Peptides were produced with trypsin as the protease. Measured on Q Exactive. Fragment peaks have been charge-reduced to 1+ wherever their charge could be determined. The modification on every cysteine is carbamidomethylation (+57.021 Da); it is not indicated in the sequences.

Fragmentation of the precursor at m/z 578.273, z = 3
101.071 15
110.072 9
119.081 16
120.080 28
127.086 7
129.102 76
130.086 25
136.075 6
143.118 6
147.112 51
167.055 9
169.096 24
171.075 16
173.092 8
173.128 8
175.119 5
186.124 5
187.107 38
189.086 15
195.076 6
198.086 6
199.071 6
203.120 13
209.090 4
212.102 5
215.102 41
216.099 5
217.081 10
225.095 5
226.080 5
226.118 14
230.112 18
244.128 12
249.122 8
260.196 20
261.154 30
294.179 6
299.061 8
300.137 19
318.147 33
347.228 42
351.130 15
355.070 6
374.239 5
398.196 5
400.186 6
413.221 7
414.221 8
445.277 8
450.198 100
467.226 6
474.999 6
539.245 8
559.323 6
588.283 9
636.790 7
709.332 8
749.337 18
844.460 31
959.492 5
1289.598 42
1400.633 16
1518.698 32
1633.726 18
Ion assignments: 147.112 y1, 261.154 y2, 374.239 y3, 445.277 y4, 844.460 y7, 959.492 y8, 588.283 y10(2+), 1289.598 y11, 709.332 y12(2+), 1518.698 y13, 1633.726 y14, 215.102 b2, 129.102 y1-18, 130.086 y1-17, 244.128 y2-17, 414.221 y7-17(2+), 636.790 y11-17(2+), 1400.633 y12-17, 187.107 a2, 101.071 imm Q
Proposed peptides:
1. VDTQNSEDQRDALNK (secure)
Mods: none
Calculated mass: 1731.8024 Da
Explained intensity: 45%
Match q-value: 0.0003
Measured neutral mass: 1731.797 Da